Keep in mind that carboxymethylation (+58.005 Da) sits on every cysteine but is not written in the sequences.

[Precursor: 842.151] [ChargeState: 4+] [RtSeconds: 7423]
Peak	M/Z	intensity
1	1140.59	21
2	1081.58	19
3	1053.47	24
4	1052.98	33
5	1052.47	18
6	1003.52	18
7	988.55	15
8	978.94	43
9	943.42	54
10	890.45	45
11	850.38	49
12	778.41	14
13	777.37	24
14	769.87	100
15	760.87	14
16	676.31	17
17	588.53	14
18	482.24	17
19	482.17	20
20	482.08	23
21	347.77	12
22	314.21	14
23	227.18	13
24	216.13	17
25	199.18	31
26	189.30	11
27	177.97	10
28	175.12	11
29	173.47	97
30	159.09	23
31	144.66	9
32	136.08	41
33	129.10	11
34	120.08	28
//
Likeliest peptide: LISKPVASDSTYFAWCPDGEHILTATCAPR
Confidence in the match: 0.90
Formula: C149H225N37O48S2; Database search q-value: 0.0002; Protein: Eukaryotic translation initiation factor 2A (EIF2A, Q9BY44); Protein positions: 351-380; Protein's organism: Homo sapiens; Precursor neutral mass: 3364.575 Da
Labelled peaks:
mz,ion
120.08,imm. F
136.08,imm. Y
159.09,imm. W
175.12,y(1)
199.18,a(2)
216.13,internal SK
227.18,b(2)
314.21,b(3)
676.31,y(6)
760.87,y(14)-H2O^2
769.87,y(14)^2
777.37,y(7)
850.38,y(15)^2
890.45,y(8)
943.42,y(16)^2
978.94,y(17)^2
1003.52,y(9)
1052.47,y(18)^2
1081.58,b(11)-H2O
1140.59,y(10)

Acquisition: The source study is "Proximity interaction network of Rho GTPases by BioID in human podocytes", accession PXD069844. Material from Homo sapiens was analysed. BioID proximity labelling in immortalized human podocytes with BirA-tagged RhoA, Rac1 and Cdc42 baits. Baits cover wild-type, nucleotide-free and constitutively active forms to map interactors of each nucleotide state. Experimental condition: material: immortalized podocytes, streptavidin pulldown; treatment: BioID bait Rac1; genotype: wild type. Protein digestion was performed with trypsin. For these measurements the instrument was Orbitrap Fusion.